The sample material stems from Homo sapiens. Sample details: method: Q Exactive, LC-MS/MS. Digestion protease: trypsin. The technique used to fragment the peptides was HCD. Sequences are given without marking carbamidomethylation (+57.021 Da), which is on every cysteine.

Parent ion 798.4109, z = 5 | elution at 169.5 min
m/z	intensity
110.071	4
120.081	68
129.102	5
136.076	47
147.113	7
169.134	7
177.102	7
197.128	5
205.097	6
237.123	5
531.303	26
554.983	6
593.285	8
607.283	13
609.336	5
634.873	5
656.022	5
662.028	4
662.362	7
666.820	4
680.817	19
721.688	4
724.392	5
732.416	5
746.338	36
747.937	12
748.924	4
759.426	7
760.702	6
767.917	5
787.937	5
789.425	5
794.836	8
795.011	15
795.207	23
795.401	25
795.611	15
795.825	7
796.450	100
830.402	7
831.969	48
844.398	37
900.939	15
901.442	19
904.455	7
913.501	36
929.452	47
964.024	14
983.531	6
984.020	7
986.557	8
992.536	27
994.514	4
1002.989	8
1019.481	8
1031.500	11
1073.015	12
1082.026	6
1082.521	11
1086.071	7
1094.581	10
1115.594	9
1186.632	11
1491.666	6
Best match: YQRVELN[+0.9840]DGHFMPVLGFGTYAPPEVPRNRAVEVTK - good; or YQ[+0.9840]RVELNDGHFMPVLGFGTYAPPEVPRNRAVEVTK - speculative
The peaks do not settle the modification site.
Mods: deamidation on N7 | Elemental formula: C180H275N49O52S | Precursor mass error: +2.0 ppm | Precursor neutral mass: 3987.018 Da
What each peak is (top candidate): [(147.113, "y1"), (634.873, "y11(2+)"), (796.450, "y14(2+)"), (531.303, "y14(3+)"), (831.969, "y15(2+)"), (554.983, "y15(3+)"), (913.501, "y16(2+)"), (609.336, "y16(3+)"), (964.024, "y17(2+)"), (992.536, "y18(2+)"), (662.028, "y18(3+)"), (1094.581, "y20(2+)"), (789.425, "b6"), (904.455, "b7"), (1019.481, "b8"), (607.283, "b10(2+)"), (680.817, "b11(2+)"), (1491.666, "b12"), (746.338, "b12(2+)"), (844.398, "b14(2+)"), (900.939, "b15(2+)"), (929.452, "b16(2+)"), (1002.989, "b17(2+)"), (1031.500, "b18(2+)"), (1082.026, "b19(2+)"), (721.688, "b19(3+)"), (129.102, "y1-18"), (787.937, "y14-17(2+)"), (983.531, "y18-18(2+)"), (984.020, "y18-17(2+)"), (1086.071, "y20-17(2+)"), (1073.015, "b19-18(2+)"), (795.011, "precursor-17(5+)"), (169.134, "int(PV-28)"), (177.102, "int(GF-28)"), (197.128, "int(PV)"), (205.097, "int(GF)"), (110.071, "imm. H"), (120.081, "imm. F"), (136.076, "imm. Y"), (662.362, "y18(3+)+i"), (795.207, "precursor-17(5+)+i"), (795.401, "precursor-17(5+)+2i"), (901.442, "b15(2+)+i"), (1082.521, "b19(2+)+i")]